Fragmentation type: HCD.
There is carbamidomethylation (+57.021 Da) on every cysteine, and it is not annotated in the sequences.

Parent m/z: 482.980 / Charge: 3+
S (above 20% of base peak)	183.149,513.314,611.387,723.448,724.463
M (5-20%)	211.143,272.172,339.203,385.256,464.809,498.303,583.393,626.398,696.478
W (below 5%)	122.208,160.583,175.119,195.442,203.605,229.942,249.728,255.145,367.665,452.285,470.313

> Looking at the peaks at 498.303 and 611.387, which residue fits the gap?
The difference is 113.084, which corresponds to leucine or isoleucine (L/I), residue mass 113.084.

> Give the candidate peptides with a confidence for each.
1) RDILLLPLQLPR (fairly confident, 90%)

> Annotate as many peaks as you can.
611.387: b5+, 723.448: y6+, 724.463: b6+, 513.314: y4+, 183.149: internal LP-CO, 498.303: b4+, 626.398: y5+, 583.393: a5+, 211.143: internal LP, 272.172: y2+, 385.256: y3+, 696.478: a6+, 339.203: internal PLQ, 255.145: y2-NH3+, 452.285: internal LPLQ, 175.119: y1+

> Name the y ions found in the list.
y1, y2, y3, y4, y5 and y6.

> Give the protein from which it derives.
Ras and Rab interactor 1 (RIN1, Q13671), residues 152 to 163.